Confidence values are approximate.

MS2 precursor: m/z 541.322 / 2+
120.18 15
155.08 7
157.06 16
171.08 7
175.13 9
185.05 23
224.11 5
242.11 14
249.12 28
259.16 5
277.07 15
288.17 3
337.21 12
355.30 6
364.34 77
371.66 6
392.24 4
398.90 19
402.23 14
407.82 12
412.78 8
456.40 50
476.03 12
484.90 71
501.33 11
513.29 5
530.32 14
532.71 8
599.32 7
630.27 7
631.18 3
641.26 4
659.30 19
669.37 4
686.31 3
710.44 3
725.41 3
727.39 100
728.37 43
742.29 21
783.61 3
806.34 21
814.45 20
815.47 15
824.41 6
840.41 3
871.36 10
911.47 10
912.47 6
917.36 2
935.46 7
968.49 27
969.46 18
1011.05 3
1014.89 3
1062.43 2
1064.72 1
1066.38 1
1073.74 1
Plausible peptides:
* AVALDLPGLGR 98%
Mods: none; Calculated monoisotopic mass: 1080.6291 Da; Share of listed intensity explained: 44%; Protein match: Putative protein-lysine deacylase ABHD14B (abhd14b.L, Q6PH88); Position in protein: 65-75; Organism: Xenopus laevis; Measured neutral mass: 1080.629 Da; Order not shown by the fragments: A1-V2, D5-P7, G8-G10
Fragment matches: 175.13 is y_1 +R; 402.23 is y_4 +GLG; 727.39 is y_7 +DLP; 364.34 is y_7^2; 840.41 is y_8 +L; 911.47 is y_9 +A; 456.40 is y_9^2; 171.08 is b_2 +AV; 242.11 is b_3 +A; 355.30 is b_4 +L; 157.06 is y_1-18; 710.44 is y_7-17; 224.11 is b_3-18; 337.21 is b_4-18; 728.37 is y_7 isotope; 912.47 is y_9 isotope

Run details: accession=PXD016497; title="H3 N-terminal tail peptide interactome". Organism of origin: Xenopus laevis. The digesting enzyme was trypsin. The peptide ions were fragmented by HCD; the mass spectrometer was Orbitrap Fusion. MS2 resolution: low (0.5 m/z tolerance).